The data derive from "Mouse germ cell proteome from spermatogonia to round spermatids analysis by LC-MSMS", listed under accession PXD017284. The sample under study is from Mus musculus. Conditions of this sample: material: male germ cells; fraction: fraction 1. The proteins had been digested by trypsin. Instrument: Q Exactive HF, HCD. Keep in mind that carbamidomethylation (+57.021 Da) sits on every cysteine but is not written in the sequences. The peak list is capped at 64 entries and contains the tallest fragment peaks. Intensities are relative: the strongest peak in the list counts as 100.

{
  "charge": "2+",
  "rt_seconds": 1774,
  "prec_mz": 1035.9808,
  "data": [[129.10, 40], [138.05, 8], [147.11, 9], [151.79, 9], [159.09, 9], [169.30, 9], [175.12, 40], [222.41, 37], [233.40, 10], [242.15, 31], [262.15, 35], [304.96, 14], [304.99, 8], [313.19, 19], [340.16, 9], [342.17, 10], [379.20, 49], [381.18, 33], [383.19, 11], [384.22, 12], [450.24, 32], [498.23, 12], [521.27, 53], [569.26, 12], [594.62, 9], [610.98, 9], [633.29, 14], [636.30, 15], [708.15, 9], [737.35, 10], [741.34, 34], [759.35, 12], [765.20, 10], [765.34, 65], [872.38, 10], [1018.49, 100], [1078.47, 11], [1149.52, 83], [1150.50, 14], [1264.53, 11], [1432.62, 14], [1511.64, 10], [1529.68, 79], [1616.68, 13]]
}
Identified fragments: y1 +R 175.12, y6 633.29, y11 1078.47, y12 +A 1149.52, y13 +N(deam) 1264.53, y15 +PA 1432.62, y16 +P 1529.68, y16++ 765.34, b2 +IQ 242.15, b3 +A 313.19, b4 +A 384.22, int. QAAA 342.17, int. PPAN(deam) 381.18
Top candidate: IQAAASPPAN(deam)ATAASDTNAGDR [0.90]
Calculated mass: 2069.9614 Da; Bond coverage: 10 of 21; Protein: Glycogen synthase kinase-3 beta (Gsk3b, Q9WV60); Taxon: Mus musculus; Precursor neutral mass: 2069.947 Da